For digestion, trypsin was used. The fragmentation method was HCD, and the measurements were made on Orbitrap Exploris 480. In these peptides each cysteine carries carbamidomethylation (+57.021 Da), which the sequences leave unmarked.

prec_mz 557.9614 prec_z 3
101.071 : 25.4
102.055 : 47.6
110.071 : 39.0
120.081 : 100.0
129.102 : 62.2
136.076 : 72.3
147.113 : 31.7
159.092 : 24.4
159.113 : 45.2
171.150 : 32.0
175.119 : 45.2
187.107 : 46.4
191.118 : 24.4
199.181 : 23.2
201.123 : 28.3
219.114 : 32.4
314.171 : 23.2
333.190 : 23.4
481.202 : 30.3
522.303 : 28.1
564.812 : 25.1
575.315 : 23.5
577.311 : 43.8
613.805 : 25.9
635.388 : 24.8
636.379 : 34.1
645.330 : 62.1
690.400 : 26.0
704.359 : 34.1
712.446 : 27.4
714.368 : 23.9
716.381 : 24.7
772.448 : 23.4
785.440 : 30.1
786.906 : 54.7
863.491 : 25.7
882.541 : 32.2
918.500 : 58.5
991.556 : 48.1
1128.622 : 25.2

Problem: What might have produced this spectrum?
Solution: VSEDIHQDILAYIR, very high, 99%

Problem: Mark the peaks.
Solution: 175.119 is y1 | 522.303 is y4 | 635.388 is y5 | 863.491 is y7 | 991.556 is y8 | 1128.622 is y9 | 564.812 is y9^2 | 786.906 is y13^2 | 187.107 is b2 | 159.113 is a2 | 101.071 is imm(Q) | 102.055 is imm(E) | 110.071 is imm(H) | 136.076 is imm(Y)

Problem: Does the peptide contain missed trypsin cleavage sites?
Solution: Zero.